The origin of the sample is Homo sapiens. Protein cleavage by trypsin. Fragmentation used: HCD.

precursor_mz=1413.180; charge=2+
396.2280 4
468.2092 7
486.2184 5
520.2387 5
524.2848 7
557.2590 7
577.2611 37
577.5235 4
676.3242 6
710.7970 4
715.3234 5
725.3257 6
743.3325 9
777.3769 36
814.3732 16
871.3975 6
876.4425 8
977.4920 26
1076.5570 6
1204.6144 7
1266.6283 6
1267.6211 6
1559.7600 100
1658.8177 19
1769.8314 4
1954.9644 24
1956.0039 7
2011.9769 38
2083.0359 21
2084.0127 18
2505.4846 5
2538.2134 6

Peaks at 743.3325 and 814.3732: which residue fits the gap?
The two peaks differ by 71.0407; this matches alanine (A), residue mass 71.0371.

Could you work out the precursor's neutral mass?
A neutral mass of 2824.345 Da follows from (m/z − 1.00728) × 2.

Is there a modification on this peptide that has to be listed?
Yes. To report: deamidation on N1.

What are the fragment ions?
ion	m/z
y6	520.2387
y7	577.2611
y8	676.3242
y9	777.3769
y10	876.4425
y11	977.4920
y12	1076.5570
y14	1204.6144
y17	1559.7600
y18	1658.8177
y21	1954.9644
y22	2011.9769
y23	2083.0359
b5	486.2184
b6	557.2590
b7	743.3325
b8	814.3732
b9	871.3975
b13	1266.6283
y19-NH3	1769.8314
b5-H2O	468.2092
b7-H2O	725.3257
b13 M+1	1267.6211

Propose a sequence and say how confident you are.
N[Deamidated]GVVDAWAGPAQVPEEGAVTVTVGGSGGDK, probability 0.99

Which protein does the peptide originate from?
Leukosialin (SPN, P16150), residues 297 to 326.

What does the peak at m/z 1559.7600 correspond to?
m/z 1559.7600 = y17; the last 17 residues (PEEGAVTVTVGGSGGDK), charge 1+.

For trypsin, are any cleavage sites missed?
Count: 0.